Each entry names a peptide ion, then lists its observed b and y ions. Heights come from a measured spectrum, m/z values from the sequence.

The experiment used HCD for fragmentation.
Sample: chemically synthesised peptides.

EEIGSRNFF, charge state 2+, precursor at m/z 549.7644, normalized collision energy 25
pico 166.086 intens. 100 y1
pico 259.092 intens. 32 b2
pico 313.155 intens. 11 y2
pico 364.180 intens. 5 y6^2+
pico 372.177 intens. 5 b3
pico 420.722 intens. 28 y7^2+
pico 583.299 intens. 7 y4
pico 670.331 intens. 15 y5
pico 727.352 intens. 89 y6
pico 786.374 intens. 8 b7
pico 840.436 intens. 48 y7

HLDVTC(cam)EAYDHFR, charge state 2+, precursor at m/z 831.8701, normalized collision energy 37
pico 175.119 intens. 27 y1
pico 251.150 intens. 75 b2
pico 322.187 intens. 10 y2
pico 366.177 intens. 26 b3
pico 459.246 intens. 100 y3
pico 465.246 intens. 11 b4
pico 574.273 intens. 8 y4
pico 737.337 intens. 10 y5
pico 808.374 intens. 16 y6
pico 937.416 intens. 7 y7
pico 1097.447 intens. 17 y8
pico 1198.495 intens. 31 y9
pico 1297.563 intens. 25 y10
pico 1412.590 intens. 43 y11
pico 1525.674 intens. 18 y12

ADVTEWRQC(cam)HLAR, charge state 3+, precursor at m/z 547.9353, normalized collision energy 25
pico 187.071 intens. 13 b2
pico 286.140 intens. 8 b3
pico 387.187 intens. 3 b4
pico 470.748 intens. 8 y7^2+
pico 496.299 intens. 2 y4
pico 563.788 intens. 30 y8^2+
pico 628.309 intens. 38 y9^2+
pico 642.283 intens. 2 b10^2+
pico 678.833 intens. 100 y10^2+
pico 728.367 intens. 57 y11^2+
pico 785.881 intens. 27 y12^2+

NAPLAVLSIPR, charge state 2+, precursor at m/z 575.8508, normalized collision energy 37
pico 175.119 intens. 5 y1
pico 186.087 intens. 10 b2
pico 272.172 intens. 17 y2
pico 283.140 intens. 12 b3
pico 385.256 intens. 6 y3
pico 396.224 intens. 2 b4
pico 467.261 intens. 2 b5
pico 472.288 intens. 32 y4
pico 483.311 intens. 7 y9^2+
pico 585.372 intens. 56 y5
pico 684.440 intens. 48 y6
pico 755.477 intens. 100 y7
pico 868.561 intens. 36 y8
pico 965.614 intens. 54 y9

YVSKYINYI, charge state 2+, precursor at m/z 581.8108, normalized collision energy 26
pico 132.102 intens. 29 y1
pico 263.139 intens. 39 b2
pico 295.165 intens. 29 y2
pico 350.171 intens. 3 b3
pico 409.208 intens. 3 y3
pico 434.732 intens. 9 b7^2+
pico 478.266 intens. 2 b4
pico 516.263 intens. 6 b8^2+
pico 641.329 intens. 5 b5
pico 754.413 intens. 16 b6
pico 813.451 intens. 5 y6
pico 868.456 intens. 61 b7
pico 900.483 intens. 100 y7
pico 999.551 intens. 9 y8
pico 1031.520 intens. 25 b8

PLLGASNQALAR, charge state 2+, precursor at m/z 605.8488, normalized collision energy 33
pico 175.119 intens. 9 y1
pico 211.144 intens. 91 b2
pico 246.156 intens. 6 y2
pico 324.228 intens. 13 b3
pico 359.240 intens. 5 y3
pico 381.250 intens. 5 b4
pico 430.277 intens. 7 y4
pico 452.287 intens. 3 b5
pico 500.780 intens. 5 y10^2+
pico 557.322 intens. 1 y11^2+
pico 558.336 intens. 5 y5
pico 672.379 intens. 9 y6
pico 759.411 intens. 31 y7
pico 830.448 intens. 17 y8
pico 887.469 intens. 99 y9
pico 1000.553 intens. 100 y10
pico 1113.637 intens. 17 y11

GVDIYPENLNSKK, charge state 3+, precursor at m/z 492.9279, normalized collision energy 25
pico 147.113 intens. 2 y1
pico 157.097 intens. 29 b2
pico 272.124 intens. 15 b3
pico 385.208 intens. 2 b4
pico 465.256 intens. 61 y8^2+
pico 476.283 intens. 3 y4
pico 546.788 intens. 86 y9^2+
pico 589.367 intens. 1 y5
pico 603.330 intens. 12 y10^2+
pico 660.843 intens. 100 y11^2+
pico 703.410 intens. 4 y6
pico 832.452 intens. 4 y7
pico 929.505 intens. 53 y8
pico 1092.568 intens. 8 y9

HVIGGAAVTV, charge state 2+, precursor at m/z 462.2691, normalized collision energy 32
pico 110.071 intens. 11 Imm-H
pico 118.086 intens. 14 y1
pico 219.134 intens. 66 y2
pico 237.135 intens. 26 b2
pico 303.672 intens. 3 b7^2+
pico 318.202 intens. 1 y3
pico 350.219 intens. 11 b3
pico 403.730 intens. 7 b9^2+
pico 407.240 intens. 3 b4
pico 464.262 intens. 4 b5
pico 517.298 intens. 1 y6
pico 535.299 intens. 29 b6
pico 606.336 intens. 100 b7
pico 705.404 intens. 34 b8
pico 806.452 intens. 3 b9

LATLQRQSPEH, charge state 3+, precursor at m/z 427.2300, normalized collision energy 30
pico 156.077 intens. 100 y1
pico 185.128 intens. 27 b2
pico 285.119 intens. 3 y2
pico 286.176 intens. 3 b3
pico 377.186 intens. 3 y6^2+
pico 382.172 intens. 17 y3
pico 441.215 intens. 15 y7^2+
pico 469.204 intens. 6 y4
pico 497.757 intens. 22 y8^2+
pico 548.281 intens. 88 y9^2+
pico 583.799 intens. 65 y10^2+
pico 753.364 intens. 6 y6
pico 881.422 intens. 12 y7
pico 994.506 intens. 7 y8

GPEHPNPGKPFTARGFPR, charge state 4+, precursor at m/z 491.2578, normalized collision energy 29
pico 155.081 intens. 6 b2
pico 175.119 intens. 2 y1
pico 272.172 intens. 1 y2
pico 284.124 intens. 1 b3
pico 350.194 intens. 13 y9^3+
pico 365.169 intens. 1 b7^2+
pico 392.893 intens. 1 y10^3+
pico 393.680 intens. 2 b8^2+
pico 402.727 intens. 2 y7^2+
pico 421.183 intens. 6 b4
pico 444.251 intens. 8 y12^3+
pico 457.728 intens. 2 b9^2+
pico 476.262 intens. 7 y4
pico 482.265 intens. 5 y13^3+
pico 514.616 intens. 16 y14^3+
pico 524.788 intens. 100 y9^2+
pico 560.302 intens. 12 y15^3+
pico 588.835 intens. 5 y10^2+
pico 603.317 intens. 8 y16^3+
pico 617.346 intens. 6 y11^2+
pico 632.279 intens. 9 b6
pico 665.873 intens. 20 y12^2+
pico 722.894 intens. 3 y13^2+
pico 771.420 intens. 8 y14^2+
pico 786.353 intens. 12 b8
pico 914.448 intens. 2 b9

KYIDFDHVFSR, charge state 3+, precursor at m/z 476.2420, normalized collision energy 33
pico 175.119 intens. 42 y1
pico 262.151 intens. 20 y2
pico 323.177 intens. 47 y5^2+
pico 380.690 intens. 6 y6^2+
pico 409.219 intens. 100 y3
pico 454.225 intens. 36 y7^2+
pico 460.219 intens. 7 b7^2+
pico 508.288 intens. 93 y4
pico 511.738 intens. 60 y8^2+
pico 520.277 intens. 7 b4
pico 568.280 intens. 55 y9^2+
pico 645.347 intens. 68 y5
pico 649.812 intens. 27 y10^2+
pico 760.374 intens. 40 y6
pico 782.372 intens. 24 b6
pico 907.442 intens. 38 y7
pico 919.431 intens. 8 b7
pico 1022.469 intens. 73 y8
pico 1135.553 intens. 10 y9

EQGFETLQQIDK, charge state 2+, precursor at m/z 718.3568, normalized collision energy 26
pico 147.113 intens. 13 y1
pico 258.108 intens. 33 b2
pico 262.140 intens. 47 y2
pico 315.130 intens. 9 b3
pico 375.224 intens. 26 y3
pico 462.198 intens. 6 b4
pico 487.761 intens. 1 y8^2+
pico 503.282 intens. 36 y4
pico 561.295 intens. 4 y9^2+
pico 589.806 intens. 3 y10^2+
pico 591.241 intens. 3 b5
pico 631.341 intens. 46 y5
pico 653.836 intens. 5 y11^2+
pico 744.425 intens. 46 y6
pico 805.373 intens. 3 b7
pico 845.473 intens. 94 y7
pico 933.431 intens. 2 b8
pico 974.515 intens. 96 y8
pico 1061.490 intens. 2 b9
pico 1121.584 intens. 18 y9
pico 1174.574 intens. 2 b10
pico 1178.605 intens. 100 y10

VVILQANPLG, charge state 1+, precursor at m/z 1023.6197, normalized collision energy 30
pico 189.123 intens. 4 y2
pico 199.144 intens. 54 b2
pico 286.176 intens. 55 y3
pico 312.228 intens. 100 b3
pico 400.219 intens. 17 y4
pico 425.312 intens. 33 b4
pico 553.371 intens. 22 b5
pico 624.408 intens. 38 b6
pico 712.399 intens. 7 y7
pico 738.451 intens. 16 b7
pico 835.504 intens. 5 b8

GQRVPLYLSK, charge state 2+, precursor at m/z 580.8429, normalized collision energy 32
pico 147.113 intens. 49 y1
pico 186.087 intens. 4 b2
pico 234.145 intens. 100 y2
pico 269.658 intens. 5 b5^2+
pico 326.200 intens. 5 b6^2+
pico 342.188 intens. 14 b3
pico 347.229 intens. 29 y3
pico 407.732 intens. 26 b7^2+
pico 441.257 intens. 15 b4
pico 464.274 intens. 10 b8^2+
pico 488.303 intens. 2 y8^2+
pico 507.790 intens. 5 b9^2+
pico 510.292 intens. 12 y4
pico 538.310 intens. 1 b5
pico 552.332 intens. 1 y9^2+
pico 651.394 intens. 41 b6
pico 720.429 intens. 13 y6
pico 814.457 intens. 95 b7
pico 819.497 intens. 3 y7
pico 927.541 intens. 57 b8
pico 975.599 intens. 2 y8
pico 1014.573 intens. 23 b9